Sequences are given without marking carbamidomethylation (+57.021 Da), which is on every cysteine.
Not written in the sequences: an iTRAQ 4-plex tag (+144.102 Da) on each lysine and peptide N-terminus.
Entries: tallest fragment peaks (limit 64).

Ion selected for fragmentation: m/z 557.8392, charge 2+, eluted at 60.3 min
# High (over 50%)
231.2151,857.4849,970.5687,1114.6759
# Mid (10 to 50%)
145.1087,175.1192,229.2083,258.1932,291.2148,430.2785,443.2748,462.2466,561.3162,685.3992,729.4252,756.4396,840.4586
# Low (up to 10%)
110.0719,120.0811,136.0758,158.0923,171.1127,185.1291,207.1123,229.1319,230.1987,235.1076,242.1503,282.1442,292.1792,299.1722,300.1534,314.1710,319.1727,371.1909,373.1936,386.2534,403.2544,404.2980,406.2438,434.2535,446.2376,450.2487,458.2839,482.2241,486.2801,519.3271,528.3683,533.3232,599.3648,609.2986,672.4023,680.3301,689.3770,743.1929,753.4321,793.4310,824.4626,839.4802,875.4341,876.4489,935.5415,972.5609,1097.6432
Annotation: 175.1192 = y1 +R, 430.2785 = y4 +ALA, 672.4023 = y6 +IE, 729.4252 = y7 +G, 857.4849 = y8 +Q, 258.1932 = b1 +L, 386.2534 = b2 +Q, 443.2748 = b3 +G, 685.3992 = b5 +IE, 756.4396 = b6 +A, 158.0923 = y1-NH3, 229.1319 = y2-NH3, 839.4802 = y8-H2O, 840.4586 = y8-NH3, 230.1987 = a1, 1114.6759 = precursor, 282.1442 = internal GIE-H2O, 299.1722 = internal QGI, 300.1534 = internal GIE, 314.1710 = internal IEA, 371.1909 = internal GIEA, 145.1087 = cleaved tag
Best match: LQGIEALAR
Conf.: 0.99
PTMs: only the fixed ones
Calculated monoisotopic mass: 1113.6628 Da
Cleavages seen: 6 of 8
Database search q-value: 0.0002
Source protein: DNA-directed RNA polymerase subunit beta' (rpoC, Q5F5R6)
Protein positions: 1226-1234
Stretches of unproven order: I4-E5, L7-A8

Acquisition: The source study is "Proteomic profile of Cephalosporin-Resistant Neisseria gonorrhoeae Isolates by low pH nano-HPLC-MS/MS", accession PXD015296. The biological material was derived from Neisseria gonorrhoeae. Sample conditions: material: cells; medium: GC agar; time: 20 h growth; extract: whole-cell lysate, tryptic peptides; itraq channels: reference strain ATCC 49226 (114) and three cephalosporin-resistant clinical isolates (115, 116, 117). Cleavage enzyme: trypsin. MS instrument: Q Exactive.